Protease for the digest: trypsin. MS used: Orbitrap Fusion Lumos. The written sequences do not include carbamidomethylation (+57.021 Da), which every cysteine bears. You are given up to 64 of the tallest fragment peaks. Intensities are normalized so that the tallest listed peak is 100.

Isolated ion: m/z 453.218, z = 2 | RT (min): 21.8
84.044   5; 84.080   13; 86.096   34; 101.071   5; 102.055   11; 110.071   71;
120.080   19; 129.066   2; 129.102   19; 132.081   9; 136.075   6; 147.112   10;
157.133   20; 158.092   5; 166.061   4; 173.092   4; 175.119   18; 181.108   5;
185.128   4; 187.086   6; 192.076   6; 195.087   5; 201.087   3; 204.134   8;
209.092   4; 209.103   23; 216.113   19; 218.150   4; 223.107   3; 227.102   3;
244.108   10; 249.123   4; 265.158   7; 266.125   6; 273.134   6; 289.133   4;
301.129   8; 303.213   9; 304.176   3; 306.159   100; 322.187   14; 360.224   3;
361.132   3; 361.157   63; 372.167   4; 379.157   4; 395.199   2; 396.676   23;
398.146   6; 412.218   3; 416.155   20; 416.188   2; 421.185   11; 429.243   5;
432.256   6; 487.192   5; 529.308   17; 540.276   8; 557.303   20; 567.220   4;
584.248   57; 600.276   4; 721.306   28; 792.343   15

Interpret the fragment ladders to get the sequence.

The neutral mass is 904.421 Da for the 2+ precursor at m/z 453.218.

For the y series, read from the C-terminus and start from water plus a proton (19.018):
y1 175.119: +156.101 = R
y2 306.159: +131.040 = M
y3 421.185: +115.026 = D
y4 584.248: +163.063 = Y
y5 721.306: +137.058 = H
y6 792.343: +71.037 = A
Gap between the last y ion and the whole peptide (MH+): 113.09 = L/I

We read the b series from the N-terminus, starting from a proton (1.007):
b2 185.128: +184.121 = a gap that may be A + L/I (this step gives no order)
b3 322.187: +137.059 = H
b5 600.276: +278.089 = a gap that may be D + Y, or F + M, or M + M(+15.99) (this step gives no order)
Delta (MH+ - H2O - last b): 287.14 = a gap that may be M + R, or T + W (this step gives no order)

For the matched peptide, IAHYDMR, the calculated mass is 904.423 Da. Telling L from I takes more than these masses.

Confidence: firm
Fragment assignments:
86.096  immonium L/I
110.071  immonium H
136.075  immonium Y
157.133  a2
158.092  y1-NH3
175.119  y1
181.108  int AH-CO
185.128  b2
209.103  int AH
273.134  int HY-CO
289.133  y2-NH3
301.129  int HY
304.176  b3-H2O
306.159  y2
322.187  b3
361.157  y5²⁺
372.167  int AHY
396.676  y6²⁺
416.155  int HYD
421.185  y3
487.192  int AHYD
567.220  y4-NH3
584.248  y4
600.276  b5
721.306  y5
792.343  y6